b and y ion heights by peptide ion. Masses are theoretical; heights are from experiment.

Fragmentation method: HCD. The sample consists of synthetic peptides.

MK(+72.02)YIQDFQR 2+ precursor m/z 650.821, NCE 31
	175.12 = 14 (y1)
	283.14 = 1 (y4^2+)
	303.18 = 4 (y2)
	332.16 = 52 (b2)
	450.25 = 20 (y3)
	485.24 = 1 (y7^2+)
	495.23 = 25 (b3)
	565.27 = 13 (y4)
	585.30 = 1 (y8^2+)
	608.31 = 2 (b4)
	693.33 = 35 (y5)
	736.37 = 1 (b5)
	806.42 = 34 (y6)
	969.48 = 100 (y7)
	1169.59 = 9 (y8)

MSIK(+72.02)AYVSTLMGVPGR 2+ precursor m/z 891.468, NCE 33
	175.12 = 16 (y1)
	219.08 = 15 (b2)
	232.14 = 2 (y2)
	329.19 = 87 (y3)
	332.16 = 5 (b3)
	428.26 = 5 (y4)
	485.28 = 28 (y5)
	532.28 = 11 (b4)
	603.32 = 7 (b5)
	616.32 = 23 (y6)
	729.41 = 15 (y7)
	766.38 = 4 (b6)
	830.46 = 17 (y8)
	865.45 = 3 (b7)
	917.49 = 83 (y9)
	1016.56 = 61 (y10)
	1179.62 = 91 (y11)
	1250.66 = 100 (y12)
	1450.77 = 29 (y13)
	1563.86 = 1 (y14)

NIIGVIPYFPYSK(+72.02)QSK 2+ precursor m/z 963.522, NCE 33
	147.11 = 17 (y1)
	228.13 = 79 (b2)
	341.22 = 32 (b3)
	398.24 = 45 (b4)
	497.31 = 22 (b5)
	649.35 = 28 (y5)
	909.47 = 82 (y7)
	1056.54 = 35 (y8)
	1316.65 = 100 (y10)
	1429.74 = 18 (y11)

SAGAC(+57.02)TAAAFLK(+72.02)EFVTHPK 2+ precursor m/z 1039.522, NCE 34
	147.11 = 10 (y1)
	159.08 = 21 (b2)
	216.10 = 65 (b3)
	244.17 = 70 (y2)
	287.14 = 42 (b4)
	381.22 = 29 (y3)
	482.27 = 41 (y4)
	581.34 = 22 (y5)
	728.41 = 27 (y6)
	857.45 = 46 (y7)
	996.01 = 42 (y18^2+)
	1057.57 = 60 (y8)
	1170.65 = 74 (y9)
	1317.72 = 100 (y10)
	1388.76 = 89 (y11)
	1459.79 = 86 (y12)
	1530.83 = 58 (y13)
	1631.88 = 38 (y14)

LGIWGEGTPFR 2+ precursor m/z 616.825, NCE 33
	171.11 = 11 (b2)
	175.12 = 53 (y1)
	284.20 = 5 (b3)
	419.24 = 16 (y3)
	470.28 = 6 (b4)
	520.29 = 4 (y4)
	577.31 = 28 (y5)
	706.35 = 20 (y6)
	763.37 = 100 (y7)
	949.45 = 86 (y8)
	1119.56 = 17 (y10)

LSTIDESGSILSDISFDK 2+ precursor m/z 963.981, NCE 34
	147.11 = 37 (y1)
	201.12 = 26 (b2)
	262.14 = 41 (y2)
	302.17 = 27 (b3)
	409.21 = 28 (y3)
	496.24 = 100 (y4)
	530.28 = 7 (b5)
	609.32 = 58 (y5)
	724.35 = 32 (y6)
	811.38 = 78 (y7)
	924.47 = 90 (y8)
	1037.55 = 25 (y9)
	1124.58 = 32 (y10)
	1181.60 = 67 (y11)
	1268.64 = 87 (y12)
	1397.68 = 43 (y13)
	1512.71 = 91 (y14)
	1625.79 = 11 (y15)

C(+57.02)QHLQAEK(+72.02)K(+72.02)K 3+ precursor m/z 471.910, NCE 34
	147.11 = 19 (y1)
	274.18 = 5 (y3^2+)
	338.70 = 2 (y4^2+)
	347.23 = 100 (y2)
	374.22 = 2 (y5^2+)
	426.16 = 1 (b3)
	438.25 = 1 (y6^2+)
	494.79 = 1 (y7^2+)
	547.34 = 88 (y3)
	563.32 = 9 (y8^2+)
	667.30 = 1 (b5)
	676.39 = 46 (y4)
	747.42 = 77 (y5)
	875.48 = 12 (y6)
	988.57 = 9 (y7)

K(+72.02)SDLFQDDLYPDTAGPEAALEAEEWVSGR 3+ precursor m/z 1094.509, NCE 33
	175.12 = 14 (y1)
	232.14 = 4 (y2)
	288.16 = 26 (b2)
	403.18 = 100 (b3)
	516.27 = 23 (b4)
	663.33 = 12 (b5)
	791.39 = 5 (b6)
	944.44 = 7 (y18^2+)
	1134.53 = 3 (b9)
	1175.04 = 4 (b21^2+)

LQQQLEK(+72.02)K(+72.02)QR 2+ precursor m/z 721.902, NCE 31
	175.12 = 32 (y1)
	242.15 = 100 (b2)
	303.18 = 35 (y2)
	370.21 = 31 (b3)
	416.73 = 1 (y5^2+)
	473.27 = 4 (y6^2+)
	498.27 = 15 (b4)
	503.29 = 41 (y3)
	537.30 = 3 (y7^2+)
	601.33 = 12 (y8^2+)
	611.35 = 6 (b5)
	665.36 = 5 (y9^2+)
	703.41 = 44 (y4)
	740.39 = 4 (b6)
	832.45 = 48 (y5)
	945.54 = 66 (y6)
	1073.59 = 44 (y7)
	1201.65 = 72 (y8)
	1329.71 = 1 (y9)

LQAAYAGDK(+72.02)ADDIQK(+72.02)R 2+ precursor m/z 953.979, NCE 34
	175.12 = 42 (y1)
	242.15 = 67 (b2)
	313.19 = 66 (b3)
	375.24 = 12 (y2)
	384.22 = 22 (b4)
	503.29 = 11 (y3)
	616.38 = 46 (y4)
	731.40 = 42 (y5)
	846.43 = 32 (y6)
	917.47 = 26 (y7)
	1117.58 = 46 (y8)
	1232.61 = 24 (y9)
	1289.63 = 97 (y10)
	1360.67 = 100 (y11)
	1523.73 = 37 (y12)
	1594.77 = 13 (y13)
	1665.81 = 33 (y14)

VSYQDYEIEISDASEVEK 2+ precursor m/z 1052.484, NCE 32
	147.11 = 14 (y1)
	187.11 = 14 (b2)
	276.16 = 22 (y2)
	350.17 = 15 (b3)
	375.22 = 21 (y3)
	478.23 = 16 (b4)
	504.27 = 18 (y4)
	591.30 = 24 (y5)
	593.26 = 27 (b5)
	610.31 = 1 (y11^2+)
	662.34 = 40 (y6)
	756.32 = 9 (b6)
	777.36 = 29 (y7)
	864.39 = 95 (y8)
	877.90 = 1 (y15^2+)
	885.36 = 15 (b7)
	977.48 = 57 (y9)
	998.45 = 7 (b8)
	1002.95 = 1 (y17^2+)
	1106.52 = 100 (y10)
	1127.49 = 8 (b9)
	1219.61 = 64 (y11)
	1240.57 = 4 (b10)
	1348.65 = 53 (y12)
	1442.63 = 1 (b12)
	1511.71 = 24 (y13)
	1600.70 = 1 (b14)
	1626.74 = 23 (y14)
	1754.80 = 4 (y15)
	1917.86 = 1 (y16)

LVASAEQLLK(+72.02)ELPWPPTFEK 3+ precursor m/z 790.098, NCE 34
	147.11 = 7 (y1)
	213.16 = 11 (b2)
	284.20 = 4 (b3)
	359.69 = 3 (y6^2+)
	423.22 = 2 (y3)
	501.26 = 5 (y8^2+)
	563.33 = 2 (b10^2+)
	571.31 = 3 (b6)
	621.32 = 9 (y5)
	622.32 = 2 (y10^2+)
	699.37 = 7 (b7)
	718.38 = 100 (y6)
	812.45 = 10 (b8)
	904.46 = 7 (y7)
	925.54 = 8 (b9)
	1001.51 = 27 (y8)
	1114.59 = 5 (y9)
	1243.64 = 4 (y10)
	1254.69 = 2 (b11)

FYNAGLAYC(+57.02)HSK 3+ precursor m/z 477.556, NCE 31
	147.11 = 20 (y1)
	234.14 = 25 (y2)
	266.12 = 10 (y4^2+)
	311.14 = 38 (b2)
	347.65 = 14 (y5^2+)
	371.20 = 46 (y3)
	383.17 = 25 (y6^2+)
	425.18 = 10 (b3)
	439.71 = 12 (y7^2+)
	468.22 = 19 (y8^2+)
	496.22 = 14 (b4)
	503.74 = 13 (y9^2+)
	531.23 = 51 (y4)
	553.24 = 6 (b5)
	560.76 = 11 (y10^2+)
	642.30 = 6 (y11^2+)
	666.32 = 3 (b6)
	694.30 = 71 (y5)
	737.36 = 3 (b7)
	765.33 = 100 (y6)
	878.42 = 23 (y7)
	935.44 = 42 (y8)
	1006.48 = 13 (y9)
	1120.52 = 6 (y10)